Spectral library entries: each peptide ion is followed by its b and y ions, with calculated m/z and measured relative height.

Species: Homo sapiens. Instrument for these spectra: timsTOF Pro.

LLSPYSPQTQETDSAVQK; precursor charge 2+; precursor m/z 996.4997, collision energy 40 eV
[374.240,999] y(3)
[445.277,549] y(4)
[532.309,524] y(5)
[574.324,516] b(5)
[647.336,876] y(6)
[661.356,819] b(6)
[886.467,336] b(8)
[1244.616,712] b(11)
[1331.644,213] y(12)
[1418.676,770] y(13)

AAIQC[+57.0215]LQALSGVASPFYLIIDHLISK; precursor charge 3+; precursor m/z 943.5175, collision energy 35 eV
[347.229,926] y(3)
[384.224,877] b(4)
[544.255,495] b(5)
[597.372,187] y(5)
[657.339,869] b(6)
[712.399,772] y(6)
[729.921,674] y(12)^2+
[785.397,536] b(7)
[825.483,268] y(7)
[856.435,999] b(8)
[887.001,495] y(16)^2+
[930.517,674] y(17)^2+
[969.519,73] b(9)
[987.059,536] y(18)^2+
[1022.578,869] y(19)^2+
[1086.607,406] y(20)^2+
[1223.164,520] y(22)^2+
[1341.720,414] b(25)^2+

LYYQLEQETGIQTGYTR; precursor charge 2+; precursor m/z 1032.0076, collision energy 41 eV
[439.230,343] y(3)
[568.277,999] b(4)
[597.299,865] y(5)
[681.361,621] b(5)
[725.358,389] y(6)
[810.403,389] b(6)
[838.442,337] y(7)
[895.463,360] y(8)
[996.511,192] y(9)
[1125.553,58] y(10)
[1253.612,523] y(11)
[1567.764,279] b(13)

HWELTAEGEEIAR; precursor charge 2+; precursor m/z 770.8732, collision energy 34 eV
[324.146,844] b(2)
[453.188,603] b(3)
[488.283,500] y(4)
[566.272,740] b(4)
[667.320,896] b(5)
[674.347,999] y(6)
[803.389,517] y(7)
[867.400,379] b(7)
[874.427,680] y(8)
[975.474,568] y(9)
[1088.558,500] y(10)
[1217.601,77] y(11)
[1403.680,77] y(12)

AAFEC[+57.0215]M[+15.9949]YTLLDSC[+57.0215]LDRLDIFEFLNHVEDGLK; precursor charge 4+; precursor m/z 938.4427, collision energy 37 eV
[419.193,305] b(4)
[586.309,850] y(10)^2+
[660.356,999] y(6)
[726.259,744] b(6)
[911.458,106] y(8)
[990.370,595] b(8)
[1030.526,652] y(17)^2+

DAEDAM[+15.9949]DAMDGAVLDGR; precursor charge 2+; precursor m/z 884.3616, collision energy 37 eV
[232.140,421] y(2)
[316.114,319] b(3)
[347.167,377] y(3)
[431.141,140] b(4)
[460.251,431] y(4)
[502.178,546] b(5)
[559.320,999] y(5)
[630.357,144] y(6)
[649.213,565] b(6)
[687.378,294] y(7)
[764.240,310] b(7)
[802.405,335] y(8)
[835.277,603] b(8)
[933.446,294] y(9)
[966.318,124] b(9)
[1004.483,96] y(10)
[1081.345,124] b(10)
[1119.510,35] y(11)
[1138.366,109] b(11)
[1209.403,198] b(12)
[1266.545,284] y(12)
[1308.472,239] b(13)
[1337.582,35] y(13)
[1452.609,86] y(14)

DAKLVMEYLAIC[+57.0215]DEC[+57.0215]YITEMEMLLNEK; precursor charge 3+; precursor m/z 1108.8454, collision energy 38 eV
[390.198,999] y(3)
[428.250,415] b(4)
[503.282,668] y(4)
[616.366,642] y(5)
[787.402,435] b(7)
[837.383,902] y(13)^2+
[876.450,298] y(7)
[906.404,668] b(15)^2+
[1007.490,642] y(8)
[1247.670,143] b(11)

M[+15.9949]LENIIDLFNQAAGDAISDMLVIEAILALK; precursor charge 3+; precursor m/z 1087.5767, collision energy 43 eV
[331.234,590] y(3)
[390.169,356] b(3)
[444.318,719] y(4)
[607.383,545] y(11)^2+
[617.296,363] b(5)
[628.439,356] y(6)
[730.380,477] b(6)
[757.482,409] y(7)
[845.407,659] b(7)
[870.566,379] y(8)
[958.491,620] b(8)
[969.634,999] y(9)
[1082.718,325] y(10)
[1328.786,583] y(12)
[1415.818,431] y(13)

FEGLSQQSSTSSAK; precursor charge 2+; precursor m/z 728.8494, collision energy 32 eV
[277.118,999] b(2)
[334.140,754] b(3)
[392.214,639] y(4)
[447.224,489] b(4)
[493.262,768] y(5)
[534.256,394] b(5)
[580.294,679] y(6)
[662.314,245] b(6)
[667.326,435] y(7)
[790.373,843] b(7)
[795.384,693] y(8)
[877.405,224] b(8)
[923.443,679] y(9)
[1010.475,598] y(10)
[1065.485,469] b(10)
[1152.517,401] b(11)
[1180.580,353] y(12)

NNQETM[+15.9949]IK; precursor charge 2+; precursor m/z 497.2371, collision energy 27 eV
[260.197,999] y(2)
[357.152,760] b(3)
[486.194,668] b(4)
[508.280,542] y(4)
[587.242,577] b(5)
[637.323,851] y(5)
[734.277,324] b(6)
[847.361,929] b(7)

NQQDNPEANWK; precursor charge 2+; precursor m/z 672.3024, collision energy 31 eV
[333.192,452] y(2)
[371.167,851] b(3)
[447.235,782] y(3)
[486.194,295] b(4)
[518.272,990] y(4)
[600.237,513] b(5)
[647.315,764] y(5)
[744.367,565] y(6)
[858.410,261] y(7)
[973.437,521] y(8)
[1011.413,999] b(9)
[1101.496,764] y(9)

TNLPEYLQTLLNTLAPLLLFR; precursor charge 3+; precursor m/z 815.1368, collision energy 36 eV
[216.098,926] b(2)
[322.187,591] y(2)
[329.182,714] b(3)
[548.355,416] y(4)
[555.277,999] b(5)
[758.492,853] y(6)
[829.529,591] y(7)
[831.425,299] b(7)
[942.614,387] y(8)
[959.483,190] b(8)
[1043.661,802] y(9)
[1114.656,642] y(19)^2+
[1157.704,678] y(10)